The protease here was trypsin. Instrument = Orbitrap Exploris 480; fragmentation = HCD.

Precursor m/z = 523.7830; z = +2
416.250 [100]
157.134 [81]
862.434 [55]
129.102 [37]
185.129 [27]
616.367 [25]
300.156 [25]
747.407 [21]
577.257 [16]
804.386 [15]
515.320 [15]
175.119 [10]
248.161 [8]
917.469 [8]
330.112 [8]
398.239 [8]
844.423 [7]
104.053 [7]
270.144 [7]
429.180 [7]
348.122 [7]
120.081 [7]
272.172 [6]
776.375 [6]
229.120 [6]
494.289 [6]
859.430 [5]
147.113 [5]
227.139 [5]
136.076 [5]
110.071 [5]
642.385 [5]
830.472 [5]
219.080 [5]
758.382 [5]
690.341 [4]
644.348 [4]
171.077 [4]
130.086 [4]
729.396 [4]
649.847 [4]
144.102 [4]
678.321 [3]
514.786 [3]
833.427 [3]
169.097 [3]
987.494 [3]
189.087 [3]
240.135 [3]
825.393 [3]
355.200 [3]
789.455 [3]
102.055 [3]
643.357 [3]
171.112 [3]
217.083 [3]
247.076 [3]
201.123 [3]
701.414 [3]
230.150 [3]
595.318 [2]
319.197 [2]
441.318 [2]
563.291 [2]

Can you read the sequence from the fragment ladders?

The precursor m/z of 523.7830 at charge 2+ translates to a neutral mass of 1045.551 Da.

y series, read from the C-terminus, beginning at water plus a proton (19.018):
y1 147.113: +128.095 = K
y2 248.161: +101.048 = T
y3 319.197: +71.036 = A
y4 416.250: +97.053 = P
y5 515.320: +99.070 = V
y6 616.367: +101.047 = T
y7 747.407: +131.040 = M
y8 862.434: +115.027 = D
The whole peptide (MH+) lies 184.12 above the last y ion, matching a gap, perhaps A + L/I

b series read N-terminus first; origin at a proton (1.007):
b2 185.129: +184.122 = a gap, perhaps A + L/I
b3 300.156: +115.027 = D

Together the steps give {184.122}DMTVPATK, with each open stretch written as its mass.

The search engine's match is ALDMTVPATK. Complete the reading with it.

184.122 Da is AL, whose residues add up to 184.121.
Calculated mass 1045.548 Da; observed 1045.551 Da.

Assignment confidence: 0.99
Peak labels: y_4 = 416.250; a_2 = 157.134; y_8 = 862.434; y_1-H2O = 129.102; b_2 = 185.129; y_6 = 616.367; b_3 = 300.156; y_7 = 747.407; y_5 = 515.320; y_2 = 248.161; int(DMT-H2O) = 330.112; y_4-H2O = 398.239; y_8-H2O = 844.423; Imm-M = 104.053; int(PAT) = 270.144; int(DMT) = 348.122; int(LD) = 229.120; y_1 = 147.113; int(DM-CO) = 219.080; y_1-NH3 = 130.086; y_7-H2O = 729.396; int(PA) = 169.097; int(DM) = 247.076; int(TV) = 201.123; y_2-H2O = 230.150; y_3 = 319.197